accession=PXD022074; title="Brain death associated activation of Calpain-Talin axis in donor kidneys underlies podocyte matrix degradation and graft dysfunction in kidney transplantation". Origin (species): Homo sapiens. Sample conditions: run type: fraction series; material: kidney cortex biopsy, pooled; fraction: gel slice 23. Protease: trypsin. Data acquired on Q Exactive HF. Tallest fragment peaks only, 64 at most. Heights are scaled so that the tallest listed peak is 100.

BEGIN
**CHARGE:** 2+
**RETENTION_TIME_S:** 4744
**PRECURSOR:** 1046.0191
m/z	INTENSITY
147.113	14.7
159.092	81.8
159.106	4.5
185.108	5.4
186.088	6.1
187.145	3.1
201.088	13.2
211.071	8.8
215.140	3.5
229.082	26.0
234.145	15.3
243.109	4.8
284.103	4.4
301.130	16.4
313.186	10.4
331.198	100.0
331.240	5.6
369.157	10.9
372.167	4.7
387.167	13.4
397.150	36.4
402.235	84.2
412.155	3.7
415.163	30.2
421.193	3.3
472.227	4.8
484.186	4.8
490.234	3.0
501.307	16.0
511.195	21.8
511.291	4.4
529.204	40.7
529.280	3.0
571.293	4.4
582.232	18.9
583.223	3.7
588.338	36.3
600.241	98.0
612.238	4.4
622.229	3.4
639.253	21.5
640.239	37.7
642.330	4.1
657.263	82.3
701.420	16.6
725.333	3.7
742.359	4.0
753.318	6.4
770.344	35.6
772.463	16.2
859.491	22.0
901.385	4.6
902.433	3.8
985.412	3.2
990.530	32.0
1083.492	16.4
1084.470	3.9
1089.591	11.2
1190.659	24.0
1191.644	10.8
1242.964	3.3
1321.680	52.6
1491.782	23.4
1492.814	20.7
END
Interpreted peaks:
- y1 +K, 147.113
- y2 +S, 234.145
- y3 +P, 331.198
- y4 +A, 402.235
- y5 +V, 501.307
- y6 +S, 588.338
- y7 +L, 701.420
- y8 +A, 772.463
- y9 +S, 859.491
- y10 +M, 990.530
- y11 +V, 1089.591
- y12 +T, 1190.659
- y13 +M, 1321.680
- y15 +GI, 1491.782
- b2 +[Delta:H(2)C(2)]-DS, 229.082
- b3 +W, 415.163
- b4 +N, 529.204
- b5 +A, 600.241
- b6 +G, 657.263
- b7 +I, 770.344
- b8 +M, 901.385
- y3-18, 313.186
- b2-18, 211.071
- b3-18, 397.150
- b4-18, 511.195
- b5-18, 582.232
- b5-17, 583.223
- b6-18, 639.253
- b6-17, 640.239
- b7-17, 753.318
- b9-17, 985.412
- b10-18, 1083.492
- b10-17, 1084.470
- a2, 201.088
- a3, 387.167
- int NA, 186.088
- int NAG, 243.109
- int WN, 301.130
- int WNA, 372.167
- immonium W, 159.092
Assignment: [Delta:H(2)C(2)]-DSWNAGIMTVMSALSVAPSK (prob. 0.75); something unlisted (prob. 0.25)
Precursor neutral mass: 2090.024 Da